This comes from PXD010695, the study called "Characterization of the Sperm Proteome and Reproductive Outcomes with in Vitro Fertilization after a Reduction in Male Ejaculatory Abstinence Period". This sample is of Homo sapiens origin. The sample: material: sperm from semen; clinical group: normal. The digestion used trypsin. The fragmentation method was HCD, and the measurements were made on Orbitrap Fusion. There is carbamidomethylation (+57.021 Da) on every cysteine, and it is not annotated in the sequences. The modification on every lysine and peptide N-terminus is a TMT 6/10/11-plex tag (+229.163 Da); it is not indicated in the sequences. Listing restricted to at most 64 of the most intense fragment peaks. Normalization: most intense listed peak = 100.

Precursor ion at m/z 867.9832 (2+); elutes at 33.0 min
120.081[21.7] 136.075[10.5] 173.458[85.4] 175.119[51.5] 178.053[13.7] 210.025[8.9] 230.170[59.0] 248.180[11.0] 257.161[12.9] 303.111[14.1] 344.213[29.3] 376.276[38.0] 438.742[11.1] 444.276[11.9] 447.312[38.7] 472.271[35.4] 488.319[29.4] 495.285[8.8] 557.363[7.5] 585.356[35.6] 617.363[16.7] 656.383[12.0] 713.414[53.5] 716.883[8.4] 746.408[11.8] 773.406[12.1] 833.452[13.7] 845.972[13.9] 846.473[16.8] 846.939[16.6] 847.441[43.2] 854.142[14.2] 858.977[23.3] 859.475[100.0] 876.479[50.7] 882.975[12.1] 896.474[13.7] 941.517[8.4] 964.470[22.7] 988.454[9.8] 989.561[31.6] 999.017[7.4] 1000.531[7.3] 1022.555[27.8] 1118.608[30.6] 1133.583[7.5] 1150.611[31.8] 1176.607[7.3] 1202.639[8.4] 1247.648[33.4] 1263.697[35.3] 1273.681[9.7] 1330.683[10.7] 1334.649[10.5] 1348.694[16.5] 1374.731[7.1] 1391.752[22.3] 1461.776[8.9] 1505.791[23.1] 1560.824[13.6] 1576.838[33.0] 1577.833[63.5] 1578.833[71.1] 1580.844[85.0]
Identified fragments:
  175.119 y1 +R
  488.319 y4 +TLV
  617.363 y5 +E
  746.408 y6 +E
  1022.555 y8 +YL
  1150.611 y9 +Q
  1263.697 y10 +L
  1391.752 y11 +Q
  344.213 b1 +N
  472.271 b2 +Q
  585.356 b3 +L
  713.414 b4 +Q
  876.479 b5 +Y
  989.561 b6 +L
  1118.608 b7 +E
  1247.648 b8 +E
  1348.694 b9 +T
  1461.776 b10 +L
  257.161 y2-NH3
  1133.583 y9-NH3
  1374.731 y11-NH3
  1330.683 b9-H2O
  444.276 a2
  557.363 a3
  858.977 precursor-H2O++
  136.075 imm. Y
  230.170 whole tag
Best hit: NQLQYLEETLVR 99%
PTMs: only the fixed ones
Calculated mass: 1733.9515 Da
Mass error: +0.2 ppm
Explained intensity: 44%
Bond coverage: 11 of 11
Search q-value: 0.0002
Species: Homo sapiens
Observed mass: 1733.952 Da
Order not shown by the fragments: none